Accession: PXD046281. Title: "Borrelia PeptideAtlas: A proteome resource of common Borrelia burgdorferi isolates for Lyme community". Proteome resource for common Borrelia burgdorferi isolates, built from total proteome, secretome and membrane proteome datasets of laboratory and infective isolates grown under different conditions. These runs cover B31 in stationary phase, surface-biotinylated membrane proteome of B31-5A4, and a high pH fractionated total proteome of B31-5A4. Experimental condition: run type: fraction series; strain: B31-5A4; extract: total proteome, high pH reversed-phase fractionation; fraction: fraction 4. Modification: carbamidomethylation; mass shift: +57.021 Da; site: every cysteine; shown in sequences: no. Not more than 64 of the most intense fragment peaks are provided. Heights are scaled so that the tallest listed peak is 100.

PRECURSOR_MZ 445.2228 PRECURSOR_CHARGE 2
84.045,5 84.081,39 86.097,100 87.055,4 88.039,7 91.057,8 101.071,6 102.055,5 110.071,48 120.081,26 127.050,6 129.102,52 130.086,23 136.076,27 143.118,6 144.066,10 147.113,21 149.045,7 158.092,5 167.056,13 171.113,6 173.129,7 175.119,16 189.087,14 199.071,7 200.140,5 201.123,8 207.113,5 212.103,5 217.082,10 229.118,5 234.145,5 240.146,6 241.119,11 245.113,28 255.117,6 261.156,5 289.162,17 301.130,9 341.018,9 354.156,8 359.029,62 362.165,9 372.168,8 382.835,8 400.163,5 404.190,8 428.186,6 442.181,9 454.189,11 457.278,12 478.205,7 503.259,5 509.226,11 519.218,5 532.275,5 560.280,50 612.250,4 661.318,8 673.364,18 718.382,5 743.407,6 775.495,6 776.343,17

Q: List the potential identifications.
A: DTLGVN[Deamidated]NR
Probability: 0.90
Runners-up: DTLGVNN[Deamidated]R, 0.10

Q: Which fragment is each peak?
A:
* 86.10 = imm. L/I
* 560.28 = y(5)
* 673.36 = y(6)
* 289.16 = y(2)
* 175.12 = y(1)
* 189.09 = a(2)
* 217.08 = b(2)
* 404.19 = y(3)
* 199.07 = b(2)-H2O
* 88.04 = a(1)
* 503.26 = y(4)
* 158.09 = y(1)-NH3
* 87.06 = imm. N

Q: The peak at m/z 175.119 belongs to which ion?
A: The m/z 175.119 peak is y(1), meaning the last residue (R), charge 1+.